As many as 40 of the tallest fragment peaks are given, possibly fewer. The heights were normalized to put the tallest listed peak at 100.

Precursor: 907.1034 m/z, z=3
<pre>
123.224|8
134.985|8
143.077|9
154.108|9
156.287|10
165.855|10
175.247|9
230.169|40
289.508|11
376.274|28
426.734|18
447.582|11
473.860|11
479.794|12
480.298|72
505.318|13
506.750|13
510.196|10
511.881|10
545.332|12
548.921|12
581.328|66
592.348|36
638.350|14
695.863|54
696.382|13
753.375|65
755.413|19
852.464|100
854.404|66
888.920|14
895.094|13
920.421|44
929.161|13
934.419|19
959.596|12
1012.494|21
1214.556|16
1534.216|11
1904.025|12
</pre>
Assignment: [TMT6plex]-K[TMT6plex]GSLDSDNDDSDC[Carbamidomethyl]PYSEK[TMT6plex]
P(correct): 0.99
Close rivals: none
Chemical formula: C104[13C]12H182N25[15N]3O44S; Calculated mass: 2718.2899 Da; Precursor mass error: -0.6 ppm; Share of listed intensity explained: 71%; Protein's organism: Felis catus; Order not shown by the fragments: K1-D5, S6-D7, S11-D12
Peak assignments:
y5	852.464
b5++	480.298
b7++	581.328
b12++	854.404
b10++	753.375
b9++	695.863
intact tag	230.169
y3	592.348
y1	376.274
y6	1012.494
y4	755.413
b13++	934.419
y5++	426.734
y8	1214.556
b8++	638.350
y6++	506.750
y2	505.318
b5	959.596

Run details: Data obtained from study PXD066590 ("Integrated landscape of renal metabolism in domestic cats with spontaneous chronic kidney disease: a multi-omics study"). In terms of species, the sample is from Felis catus. Sample details: material: kidney cortex. Digested with trypsin. MS used: Orbitrap Fusion Lumos.